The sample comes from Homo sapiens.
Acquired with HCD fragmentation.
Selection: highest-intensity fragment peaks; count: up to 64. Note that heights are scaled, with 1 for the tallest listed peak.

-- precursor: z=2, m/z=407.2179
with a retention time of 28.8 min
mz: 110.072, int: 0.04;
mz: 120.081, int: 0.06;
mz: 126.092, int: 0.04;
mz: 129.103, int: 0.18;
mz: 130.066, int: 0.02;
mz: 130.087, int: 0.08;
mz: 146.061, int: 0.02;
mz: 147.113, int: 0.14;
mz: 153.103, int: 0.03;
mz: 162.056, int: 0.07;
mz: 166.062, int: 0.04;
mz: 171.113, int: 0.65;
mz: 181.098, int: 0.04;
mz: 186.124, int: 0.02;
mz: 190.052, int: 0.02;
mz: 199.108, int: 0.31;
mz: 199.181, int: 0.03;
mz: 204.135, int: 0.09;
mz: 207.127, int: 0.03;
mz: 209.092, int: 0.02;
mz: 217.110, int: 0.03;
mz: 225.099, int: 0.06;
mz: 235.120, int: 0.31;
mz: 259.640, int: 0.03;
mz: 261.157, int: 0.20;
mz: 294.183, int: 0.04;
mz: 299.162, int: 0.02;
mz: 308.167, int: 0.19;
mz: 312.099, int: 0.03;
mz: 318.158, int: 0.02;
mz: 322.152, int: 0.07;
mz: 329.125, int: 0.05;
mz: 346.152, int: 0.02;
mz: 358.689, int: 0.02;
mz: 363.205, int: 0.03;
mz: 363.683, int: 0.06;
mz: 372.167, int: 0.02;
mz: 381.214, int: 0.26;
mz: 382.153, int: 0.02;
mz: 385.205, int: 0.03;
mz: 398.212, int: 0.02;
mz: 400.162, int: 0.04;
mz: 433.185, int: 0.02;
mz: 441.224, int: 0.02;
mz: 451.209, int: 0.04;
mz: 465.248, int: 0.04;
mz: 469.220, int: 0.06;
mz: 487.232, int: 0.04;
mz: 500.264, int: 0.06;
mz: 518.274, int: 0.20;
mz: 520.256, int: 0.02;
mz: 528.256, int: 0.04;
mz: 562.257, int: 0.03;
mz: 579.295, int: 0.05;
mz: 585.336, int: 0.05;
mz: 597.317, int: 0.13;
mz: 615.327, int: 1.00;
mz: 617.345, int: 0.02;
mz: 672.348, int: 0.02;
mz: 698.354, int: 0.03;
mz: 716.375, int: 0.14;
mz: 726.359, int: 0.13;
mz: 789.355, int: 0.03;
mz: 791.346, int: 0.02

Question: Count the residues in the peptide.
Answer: 7 residues.

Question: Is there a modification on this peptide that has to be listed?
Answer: No.

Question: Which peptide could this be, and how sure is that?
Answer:
#1 PTPHSFK: near certain

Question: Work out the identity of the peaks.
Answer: y1 (147.11) | y2 (294.18) | y3 (381.21) | y4 (518.27) | y4++ (259.64) | y5 (615.33) | y5++ (308.17) | y6 (716.38) | y6++ (358.69) | b2 (199.11) | b5 (520.26) | y1-H2O (129.10) | y1-NH3 (130.09) | y3-H2O (363.21) | y4-H2O (500.26) | y5-H2O (597.32) | y5-H2O++ (299.16) | b2-H2O (181.10) | a2 (171.11) | precursor-H2O++ (398.21) | internal HS (225.10) | internal PH (235.12) | internal PHS (322.15) | internal HSF (372.17) | internal PHSF (469.22) | Imm-H (110.07) | Imm-F (120.08)

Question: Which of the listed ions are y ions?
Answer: y1, y2, y3, y4, y5 and y6.